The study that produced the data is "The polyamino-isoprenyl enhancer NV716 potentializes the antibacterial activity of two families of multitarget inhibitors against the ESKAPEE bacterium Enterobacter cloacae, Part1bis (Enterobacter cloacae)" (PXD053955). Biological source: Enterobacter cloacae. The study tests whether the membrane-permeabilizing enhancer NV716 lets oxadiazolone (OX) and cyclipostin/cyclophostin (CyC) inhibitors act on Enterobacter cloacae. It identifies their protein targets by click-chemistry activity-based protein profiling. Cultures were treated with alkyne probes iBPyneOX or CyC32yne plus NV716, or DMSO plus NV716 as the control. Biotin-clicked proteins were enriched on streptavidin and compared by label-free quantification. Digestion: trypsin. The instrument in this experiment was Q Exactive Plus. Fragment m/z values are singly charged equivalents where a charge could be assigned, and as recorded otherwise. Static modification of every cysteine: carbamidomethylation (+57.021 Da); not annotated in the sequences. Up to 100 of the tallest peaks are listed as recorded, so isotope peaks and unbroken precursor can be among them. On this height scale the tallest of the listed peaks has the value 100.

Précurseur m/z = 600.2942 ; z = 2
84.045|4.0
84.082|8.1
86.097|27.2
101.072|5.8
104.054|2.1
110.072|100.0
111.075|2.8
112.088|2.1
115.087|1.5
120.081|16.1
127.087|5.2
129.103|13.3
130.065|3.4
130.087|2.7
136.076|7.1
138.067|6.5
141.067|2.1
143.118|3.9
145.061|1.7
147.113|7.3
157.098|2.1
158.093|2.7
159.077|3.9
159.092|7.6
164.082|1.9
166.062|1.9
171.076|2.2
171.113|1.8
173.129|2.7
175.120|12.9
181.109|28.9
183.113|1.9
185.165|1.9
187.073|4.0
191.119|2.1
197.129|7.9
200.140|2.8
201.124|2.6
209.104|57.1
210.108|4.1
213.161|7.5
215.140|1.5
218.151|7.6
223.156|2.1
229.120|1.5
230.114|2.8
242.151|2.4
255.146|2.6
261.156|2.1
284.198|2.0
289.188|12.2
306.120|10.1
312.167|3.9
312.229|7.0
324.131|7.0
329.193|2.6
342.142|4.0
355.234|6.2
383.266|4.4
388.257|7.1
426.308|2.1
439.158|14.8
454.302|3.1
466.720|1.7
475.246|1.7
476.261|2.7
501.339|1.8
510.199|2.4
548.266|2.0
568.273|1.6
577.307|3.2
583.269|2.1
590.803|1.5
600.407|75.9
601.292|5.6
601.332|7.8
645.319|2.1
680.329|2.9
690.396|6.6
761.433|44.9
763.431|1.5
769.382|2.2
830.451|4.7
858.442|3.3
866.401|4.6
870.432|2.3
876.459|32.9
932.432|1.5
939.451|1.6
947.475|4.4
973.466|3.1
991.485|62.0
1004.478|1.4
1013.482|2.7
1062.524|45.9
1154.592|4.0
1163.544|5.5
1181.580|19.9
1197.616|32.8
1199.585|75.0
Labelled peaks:
175.120 y1 +R
329.193 y3 +GP
476.261 y4 +F
577.307 y5 +T
690.396 y6 +L
761.433 y7 +A
876.459 y8 +N[+0.9840]
991.485 y9 +D
1062.524 y10 +A
209.104 b2 +HA
324.131 b3 +D
439.158 b4 +N[+0.9840]
510.199 b5 +A
158.093 y1-NH3
255.146 y2-NH3
312.167 y3-NH3
858.442 y8-H2O
973.466 y9-H2O
306.120 b3-H2O
181.109 a2
1199.585 parent
159.077 AD-CO internal
187.073 AD internal
197.129 LT-H2O internal
215.140 LT internal
86.097 L/I immonium
110.072 H immonium
112.088 R-NH3 immonium
120.081 F immonium
111.075 H immonium isotope
210.108 b2 isotope
Shortlist:
- HADN[+0.9840]ALTFGPR - 0.99
Mods: deamidation on N4
Theoretical neutral mass: 1198.5731 Da
Error: +0.6 ppm
Intensity explained: 61%
Backbone bonds with an ion: 9 of 10
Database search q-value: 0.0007
Protein match: Large ribosomal subunit protein uL6 (rplF, A0ABD0BZV8)
Order not fixed by the main ion series: G9-P10